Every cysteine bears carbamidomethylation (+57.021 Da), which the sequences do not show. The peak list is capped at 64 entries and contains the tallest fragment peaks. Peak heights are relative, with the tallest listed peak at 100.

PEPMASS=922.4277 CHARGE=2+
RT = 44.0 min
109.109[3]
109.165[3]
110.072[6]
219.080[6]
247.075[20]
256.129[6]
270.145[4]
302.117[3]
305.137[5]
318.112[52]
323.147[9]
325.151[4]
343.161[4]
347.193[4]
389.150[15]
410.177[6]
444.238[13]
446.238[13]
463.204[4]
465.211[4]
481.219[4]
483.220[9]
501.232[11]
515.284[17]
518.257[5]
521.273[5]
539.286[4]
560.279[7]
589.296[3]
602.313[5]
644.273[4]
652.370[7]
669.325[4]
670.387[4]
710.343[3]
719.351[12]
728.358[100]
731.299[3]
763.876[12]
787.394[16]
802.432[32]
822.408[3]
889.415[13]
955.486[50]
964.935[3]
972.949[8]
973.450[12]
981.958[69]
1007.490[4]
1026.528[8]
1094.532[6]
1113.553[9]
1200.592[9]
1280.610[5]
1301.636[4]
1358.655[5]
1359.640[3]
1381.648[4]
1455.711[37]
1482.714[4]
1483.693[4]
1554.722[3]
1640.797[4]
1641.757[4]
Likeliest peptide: DMAAPGTSSAPAPTAGNAEK 0.99
Mods: none
Formula: C75H122N22O30S
Matched intensity: 55%
Source protein: Probable ATP-dependent RNA helicase DDX46 (Ddx46, Q62780)
Residues: 829-848
Neutral mass: 1842.841 Da
Order not fixed by the main ion series: D1-M2, P11-A12, P13-T14, G16-N17, A18-K20
Explained peaks: 347.193: y3 +AEK, 518.257: y5 +GN, 589.296: y6 +A, 787.394: y8 +PT, 955.486: y10 +PA, 1026.528: y11 +A, 1113.553: y12 +S, 1200.592: y13 +S, 1301.636: y14 +T, 1358.655: y15 +G, 1455.711: y16 +P, 728.358: y16^2, 763.876: y17^2 +A, 247.075: b2 +DM, 318.112: b3 +A, 389.150: b4 +A, 644.273: b7 +PGT, 731.299: b8 +S, 501.232: y5-17, 719.351: y16-18^2, 219.080: a2, 256.129: internal-PGT, 270.145: internal-APT, 343.161: internal-PGTS

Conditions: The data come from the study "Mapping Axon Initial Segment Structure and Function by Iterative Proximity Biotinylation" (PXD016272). Source organism: Rattus norvegicus. Conditions of this sample: strain: Sprague-Dawley; material: primary hippocampal neurons; extract: streptavidin pull-down of biotinylated proteins. Digestion protease: trypsin. Note that fragmentation was by HCD.